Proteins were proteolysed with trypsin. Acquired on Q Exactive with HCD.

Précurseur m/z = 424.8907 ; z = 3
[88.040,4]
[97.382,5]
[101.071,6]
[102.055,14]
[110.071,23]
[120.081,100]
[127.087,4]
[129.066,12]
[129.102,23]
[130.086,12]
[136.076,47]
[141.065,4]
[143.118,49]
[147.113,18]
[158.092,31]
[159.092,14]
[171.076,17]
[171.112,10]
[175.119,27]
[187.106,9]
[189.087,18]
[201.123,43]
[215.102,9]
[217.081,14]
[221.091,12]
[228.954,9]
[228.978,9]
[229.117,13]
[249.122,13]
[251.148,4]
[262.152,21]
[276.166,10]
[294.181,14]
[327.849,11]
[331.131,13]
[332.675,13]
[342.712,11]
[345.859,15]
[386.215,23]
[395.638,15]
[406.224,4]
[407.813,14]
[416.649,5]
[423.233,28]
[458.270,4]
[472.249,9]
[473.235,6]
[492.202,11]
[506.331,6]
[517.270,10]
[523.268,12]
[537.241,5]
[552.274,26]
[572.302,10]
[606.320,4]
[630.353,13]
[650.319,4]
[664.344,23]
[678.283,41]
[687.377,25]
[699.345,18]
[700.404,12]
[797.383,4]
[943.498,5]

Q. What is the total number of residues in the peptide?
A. Residue count: 11.

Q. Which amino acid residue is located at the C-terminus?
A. Lysine, i.e. K.

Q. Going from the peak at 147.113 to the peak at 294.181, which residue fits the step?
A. The residue mass of phenylalanine (F) is 147.068, which matches the gap of 147.068.

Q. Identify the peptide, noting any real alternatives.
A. TDIDQGHVIFK
How sure: 99%

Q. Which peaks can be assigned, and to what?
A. 147.113: y1, 294.181: y2, 506.331: y4, 700.404: y6, 943.498: y8, 472.249: y8 2+, 217.081: b2, 129.102: y1-H2O, 130.086: y1-NH3, 406.224: y7-NH3 2+, 189.087: a2, 88.040: imm. D, 101.071: imm. Q, 110.071: imm. H, 120.081: imm. F